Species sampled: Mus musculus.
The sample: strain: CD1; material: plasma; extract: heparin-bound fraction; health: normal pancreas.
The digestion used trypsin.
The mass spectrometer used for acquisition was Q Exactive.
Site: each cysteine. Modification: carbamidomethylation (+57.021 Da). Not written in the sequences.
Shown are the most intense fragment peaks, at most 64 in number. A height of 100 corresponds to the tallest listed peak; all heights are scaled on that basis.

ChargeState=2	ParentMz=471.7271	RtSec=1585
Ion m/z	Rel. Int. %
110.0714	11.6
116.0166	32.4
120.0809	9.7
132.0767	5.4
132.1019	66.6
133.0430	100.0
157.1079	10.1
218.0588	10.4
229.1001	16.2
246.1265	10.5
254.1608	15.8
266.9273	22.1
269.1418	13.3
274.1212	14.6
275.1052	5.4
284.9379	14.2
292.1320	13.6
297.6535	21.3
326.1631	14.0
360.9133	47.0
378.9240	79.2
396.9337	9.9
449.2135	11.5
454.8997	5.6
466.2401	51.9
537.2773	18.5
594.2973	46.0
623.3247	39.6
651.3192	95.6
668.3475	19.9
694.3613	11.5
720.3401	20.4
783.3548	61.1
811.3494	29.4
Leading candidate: RPPDAGGCL
Match confidence: 0.99
Also possible: none
Modified residues: only the fixed ones; Bond coverage: 6 of 8; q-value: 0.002; From protein: Fibrinogen beta chain (Fgb, Q8K0E8); Residues: 78-86; Precursor neutral mass: 941.440 Da; Termini: one end was not made by the enzyme
Assigned peaks: {"132.1019": "y1", "133.0430": "imm C(cam)", "218.0588": "internal-GC", "254.1608": "b2", "269.1418": "b5²⁺", "274.1212": "y2-H2O", "292.1320": "y2", "297.6535": "b6²⁺", "326.1631": "b7²⁺", "449.2135": "b4-NH3", "466.2401": "b4", "537.2773": "b5", "594.2973": "b6", "623.3247": "a7", "651.3192": "b7", "783.3548": "a8", "811.3494": "b8"}